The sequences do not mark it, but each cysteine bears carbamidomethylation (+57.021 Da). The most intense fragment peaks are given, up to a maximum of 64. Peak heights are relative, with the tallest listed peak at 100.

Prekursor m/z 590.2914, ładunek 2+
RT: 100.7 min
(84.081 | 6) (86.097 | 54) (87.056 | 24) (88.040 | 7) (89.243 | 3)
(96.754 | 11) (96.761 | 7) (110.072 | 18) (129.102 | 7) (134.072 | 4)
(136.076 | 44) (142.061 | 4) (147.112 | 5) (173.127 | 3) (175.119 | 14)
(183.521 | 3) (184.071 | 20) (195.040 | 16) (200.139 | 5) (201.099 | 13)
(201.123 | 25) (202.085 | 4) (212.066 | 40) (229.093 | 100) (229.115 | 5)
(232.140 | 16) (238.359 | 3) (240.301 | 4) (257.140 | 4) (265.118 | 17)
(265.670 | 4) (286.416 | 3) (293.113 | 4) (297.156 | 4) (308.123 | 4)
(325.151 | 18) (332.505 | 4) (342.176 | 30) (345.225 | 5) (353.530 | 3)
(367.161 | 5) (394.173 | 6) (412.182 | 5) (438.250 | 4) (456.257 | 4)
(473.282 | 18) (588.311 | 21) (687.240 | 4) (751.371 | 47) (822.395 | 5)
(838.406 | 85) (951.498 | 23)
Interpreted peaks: 175.119 [y(1) +R], 232.140 [y(2) +G], 345.225 [y(3) +I], 473.282 [y(4) +Q], 588.311 [y(5) +D], 751.371 [y(6) +Y], 838.406 [y(7) +S], 951.498 [y(8) +L], 229.093 [b(2) +NN], 342.176 [b(3) +L], 456.257 [y(4)-17], 212.066 [b(2)-17], 325.151 [b(3)-17], 412.182 [b(4)-17], 87.056 [a(1)], 201.099 [a(2)], 173.127 [internal LS-28], 201.123 [internal LS], 86.097 [imm(L/I)], 88.040 [imm(D)], 136.076 [imm(Y)]
Hits:
- NNLSYDQIGR: confident, 99%
Intensity explained: 75% | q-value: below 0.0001 | From protein: Hydroxymethylglutaryl-CoA synthase (TRIADDRAFT_27878, B3S1Q3) | Location: 76-85 | Observed mass: 1178.568 Da | Order not fixed by the main ion series: none

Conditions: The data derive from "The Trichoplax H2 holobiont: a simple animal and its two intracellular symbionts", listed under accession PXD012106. The sample analysed here came from Trichoplax sp. H2. Recorded for this sample: material: whole animals. Protease for the digest: trypsin. The instrument was Q Exactive, and the fragmentation method was HCD.